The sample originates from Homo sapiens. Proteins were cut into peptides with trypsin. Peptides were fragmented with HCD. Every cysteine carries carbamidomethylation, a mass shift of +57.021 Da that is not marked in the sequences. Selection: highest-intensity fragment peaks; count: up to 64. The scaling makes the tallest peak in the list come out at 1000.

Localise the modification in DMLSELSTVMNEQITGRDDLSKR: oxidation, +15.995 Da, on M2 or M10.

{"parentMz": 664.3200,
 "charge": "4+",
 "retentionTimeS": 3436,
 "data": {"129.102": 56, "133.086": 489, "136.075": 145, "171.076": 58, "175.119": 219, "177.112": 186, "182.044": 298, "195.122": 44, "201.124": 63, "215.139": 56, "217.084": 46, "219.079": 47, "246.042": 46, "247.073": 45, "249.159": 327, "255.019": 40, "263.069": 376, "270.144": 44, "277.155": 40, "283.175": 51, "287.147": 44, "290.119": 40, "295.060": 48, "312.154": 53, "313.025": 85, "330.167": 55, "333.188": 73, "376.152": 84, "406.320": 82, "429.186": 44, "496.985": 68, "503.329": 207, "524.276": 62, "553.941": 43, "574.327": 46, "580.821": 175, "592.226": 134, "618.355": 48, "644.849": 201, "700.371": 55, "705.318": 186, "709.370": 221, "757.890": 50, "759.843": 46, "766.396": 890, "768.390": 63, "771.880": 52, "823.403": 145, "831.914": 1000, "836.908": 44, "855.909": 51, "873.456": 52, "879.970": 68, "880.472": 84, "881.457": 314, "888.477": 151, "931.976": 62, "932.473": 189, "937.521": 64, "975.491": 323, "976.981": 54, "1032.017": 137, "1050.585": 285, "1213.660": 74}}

The fragment evidence, b2 at 263.069, y14++ at 831.914 and y17++ at 975.491, agrees with M2 but not with M10. The location is M2: DM(+15.99)LSELSTVMNEQITGRDDLSKR.

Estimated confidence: 90%
What each peak is: y14++ at 831.914; y13++ at 766.396; b2 at 263.069; y17++ at 975.491; y15++ at 881.457; y12++ at 709.370; y1 at 175.119; y4 at 503.329; y11++ at 644.849; b6 at 705.318; y10++ at 580.821; y14-NH3++ at 823.403; y18++ at 1032.017; b5 at 592.226; b3 at 376.152; LS internal at 201.124; y16++ at 931.976; y9++ at 524.276; IT internal at 215.139; LSE internal at 330.167; y12-H2O++ at 700.371; b3-CH4SO at 312.154; y13-NH3++ at 757.890; y5 at 618.355